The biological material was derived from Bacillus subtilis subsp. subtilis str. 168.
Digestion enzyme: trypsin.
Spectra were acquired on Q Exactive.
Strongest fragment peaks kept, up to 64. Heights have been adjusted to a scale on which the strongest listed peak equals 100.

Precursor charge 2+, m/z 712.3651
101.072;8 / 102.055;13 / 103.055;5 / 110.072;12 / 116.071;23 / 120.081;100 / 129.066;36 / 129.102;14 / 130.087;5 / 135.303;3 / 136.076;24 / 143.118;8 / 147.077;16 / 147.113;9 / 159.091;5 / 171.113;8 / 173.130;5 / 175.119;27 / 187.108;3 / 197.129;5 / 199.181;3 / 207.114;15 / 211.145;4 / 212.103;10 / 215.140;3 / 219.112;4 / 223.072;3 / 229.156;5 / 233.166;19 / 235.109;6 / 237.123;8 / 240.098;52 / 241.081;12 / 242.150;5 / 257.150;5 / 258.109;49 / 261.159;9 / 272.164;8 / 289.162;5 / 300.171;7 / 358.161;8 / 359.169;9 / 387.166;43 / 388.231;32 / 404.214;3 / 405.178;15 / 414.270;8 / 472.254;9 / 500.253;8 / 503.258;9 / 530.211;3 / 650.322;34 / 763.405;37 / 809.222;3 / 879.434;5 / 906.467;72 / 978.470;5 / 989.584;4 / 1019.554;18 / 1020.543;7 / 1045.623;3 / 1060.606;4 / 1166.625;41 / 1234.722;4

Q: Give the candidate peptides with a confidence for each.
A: {"EQFIE(me)IFDVNR": "probable, 90%"}

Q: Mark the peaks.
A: imm. Q (101.072) | a1 (102.055) | imm. F (120.081) | y1 (175.119) | int IE(me)-CO (229.156) | int FI-CO (233.166) | b2-H2O (240.098) | b2-NH3 (241.081) | int IE(me) (257.150) | b2 (258.109) | int FI (261.159) | y2 (289.162) | b3-H2O (387.166) | y3 (388.231) | b3 (405.178) | b4-H2O (500.253) | y4 (503.258) | y5 (650.322) | y6 (763.405) | y7 (906.467) | y8 (1019.554) | y9 (1166.625)